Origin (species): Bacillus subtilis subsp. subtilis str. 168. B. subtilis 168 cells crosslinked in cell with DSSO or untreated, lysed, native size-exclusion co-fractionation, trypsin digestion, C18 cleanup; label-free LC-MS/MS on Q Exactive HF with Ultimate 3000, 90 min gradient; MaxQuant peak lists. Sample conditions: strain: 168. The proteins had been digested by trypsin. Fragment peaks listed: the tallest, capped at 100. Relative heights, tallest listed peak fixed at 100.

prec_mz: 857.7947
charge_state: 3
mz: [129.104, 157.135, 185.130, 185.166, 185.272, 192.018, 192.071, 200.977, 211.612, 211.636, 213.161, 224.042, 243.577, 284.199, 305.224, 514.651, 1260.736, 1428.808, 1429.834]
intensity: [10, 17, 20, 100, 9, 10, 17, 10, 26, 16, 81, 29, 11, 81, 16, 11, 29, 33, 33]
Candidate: VIALTFDDGPNPATTNQILDSLKK
Confidence: 60%
Not ruled out: none
Measured neutral mass: 2570.362 Da
Ions assigned: [(185.166, "a2"), (213.161, "b2"), (284.199, "b3"), (1428.808, "y13"), (1260.736, "y11"), (185.130, "IA internal"), (157.135, "IA-CO internal"), (129.104, "y1-H2O")]